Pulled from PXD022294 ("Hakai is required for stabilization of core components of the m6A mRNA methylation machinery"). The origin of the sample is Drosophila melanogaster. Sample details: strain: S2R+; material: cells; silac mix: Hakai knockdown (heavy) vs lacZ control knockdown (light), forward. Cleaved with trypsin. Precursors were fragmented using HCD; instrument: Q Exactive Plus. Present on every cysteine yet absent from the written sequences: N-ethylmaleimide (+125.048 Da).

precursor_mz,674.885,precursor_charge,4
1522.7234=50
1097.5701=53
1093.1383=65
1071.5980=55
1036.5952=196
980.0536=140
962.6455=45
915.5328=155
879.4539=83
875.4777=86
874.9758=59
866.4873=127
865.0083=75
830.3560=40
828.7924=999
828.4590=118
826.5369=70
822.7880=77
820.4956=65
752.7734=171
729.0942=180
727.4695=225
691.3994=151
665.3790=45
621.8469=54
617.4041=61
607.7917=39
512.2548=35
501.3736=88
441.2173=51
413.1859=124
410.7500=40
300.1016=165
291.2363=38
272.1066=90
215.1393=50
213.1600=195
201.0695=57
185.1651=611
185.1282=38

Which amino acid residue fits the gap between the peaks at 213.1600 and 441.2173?
Gap: 228.0573 | Match: cysteine (C) with N-ethylmaleimide | Residue mass: 228.0569

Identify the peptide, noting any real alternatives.
VICAILETHQTETGIK(+8.01)VPEPLK(+8.01)K(+8.01)
Certainty: 99%
Other contenders: none

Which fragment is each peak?
- 828.7924: y21^3
- 185.1651: a2
- 727.4695: y6
- 1036.5952: y18^2
- 213.1600: b2
- 729.0942: y19^3
- 752.7734: y20^3
- 300.1016: internal CA
- 915.5328: y16^2
- 691.3994: y18^3
- 980.0536: y17^2
- 866.4873: y22^3
- 413.1859: internal ICA
- 272.1066: internal CA-28
- 501.3736: y4
- 865.0083: y15^2
- 826.5369: y7
- 1093.1383: y19^2
- 617.4041: y11^2
- 621.8469: y21^4
- 441.2173: b3
- 962.6455: y8
- 291.2363: y2
- 185.1282: internal AI
- 512.2548: b4